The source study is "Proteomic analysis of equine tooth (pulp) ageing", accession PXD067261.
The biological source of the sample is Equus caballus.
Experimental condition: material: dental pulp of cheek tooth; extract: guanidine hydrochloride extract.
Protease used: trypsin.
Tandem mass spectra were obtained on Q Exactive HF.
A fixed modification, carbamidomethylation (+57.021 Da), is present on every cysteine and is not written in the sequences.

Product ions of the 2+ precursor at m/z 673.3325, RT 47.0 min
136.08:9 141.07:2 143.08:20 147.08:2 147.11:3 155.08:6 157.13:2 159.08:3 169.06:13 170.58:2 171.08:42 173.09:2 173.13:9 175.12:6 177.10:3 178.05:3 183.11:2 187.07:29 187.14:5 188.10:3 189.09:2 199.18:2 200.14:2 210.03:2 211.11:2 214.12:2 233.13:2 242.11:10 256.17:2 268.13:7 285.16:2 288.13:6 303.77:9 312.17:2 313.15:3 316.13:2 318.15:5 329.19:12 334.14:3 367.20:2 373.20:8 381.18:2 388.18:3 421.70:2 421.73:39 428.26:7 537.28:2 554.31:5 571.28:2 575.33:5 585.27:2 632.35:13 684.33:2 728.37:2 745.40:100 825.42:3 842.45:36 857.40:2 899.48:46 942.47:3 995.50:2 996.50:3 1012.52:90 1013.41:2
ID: EGYPGPP[Oxidation]GFVGPR
Conf.: highly likely, 90%
PTMs: oxidation on P7; Formula: C62H88N16O18; Theoretical neutral mass: 1344.6463 Da; Error: +3.1 ppm; Explained intensity: 67%; Bond coverage: 9 of 12; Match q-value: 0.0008; Precursor neutral mass: 1344.650 Da; Order taken from the database: E1-G2, Y3-P4, G11-P12
Fragment ions:
745.40	y(7)
899.48	y(9)
171.08	internal P[Oxidation]G
421.73	y(8)^2
842.45	y(8)
187.07	b(2)
143.08	internal P[Oxidation]G-CO
632.35	y(6)
169.06	b(2)-H2O
329.19	y(3)
136.08	Y immonium
373.20	y(7)^2
428.26	y(4)
268.13	internal GPP[Oxidation]
155.08	internal PG
175.12	y(1)
575.33	y(5)
318.15	internal GYP
825.42	y(8)-NH3
159.08	a(2)
571.28	internal PP[Oxidation]GFVG
183.11	internal PP[Oxidation]-CO
211.11	internal PP[Oxidation]
728.37	y(7)-NH3
312.17	y(3)-NH3